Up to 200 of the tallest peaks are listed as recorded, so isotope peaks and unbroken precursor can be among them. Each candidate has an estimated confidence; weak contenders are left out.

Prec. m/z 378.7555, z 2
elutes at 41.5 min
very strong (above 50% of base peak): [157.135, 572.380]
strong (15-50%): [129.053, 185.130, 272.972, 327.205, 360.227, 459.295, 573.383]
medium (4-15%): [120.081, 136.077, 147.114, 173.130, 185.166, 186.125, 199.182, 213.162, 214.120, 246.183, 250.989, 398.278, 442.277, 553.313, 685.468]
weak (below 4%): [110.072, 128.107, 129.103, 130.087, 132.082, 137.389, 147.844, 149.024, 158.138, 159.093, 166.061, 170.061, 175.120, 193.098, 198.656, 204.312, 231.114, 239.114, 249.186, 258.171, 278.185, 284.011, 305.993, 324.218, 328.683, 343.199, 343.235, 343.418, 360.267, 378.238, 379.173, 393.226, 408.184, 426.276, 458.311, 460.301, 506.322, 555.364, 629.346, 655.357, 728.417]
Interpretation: ALLVNVK, very high, 99%
Molecular formula: C35H65N9O9; Calculated mass: 755.4905 Da; Protein match: Phosphatidylinositol 4,5-bisphosphate 3-kinase catalytic subunit delta isoform (PIK3CD, O00329); Position in protein: 189-195; Protein's organism: Homo sapiens
Labelled peaks:
y1	147.114
y2	246.183
y3	360.227
y4	459.295
y5	572.380
y6	685.468
y6++	343.235
b2	185.130
y1-H2O	129.103
y1-NH3	130.087
y3-NH3	343.199
a2	157.135
int LV-CO	185.166
int VN-CO	186.125
int LV	213.162
int VN	214.120
int LVN	327.205
int LVNV	426.276
a2 13C	158.138
y4 13C	460.301
y5 13C	573.383

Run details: Organism(s): Homo sapiens. enzyme=trypsin. Method used for fragmentation: HCD.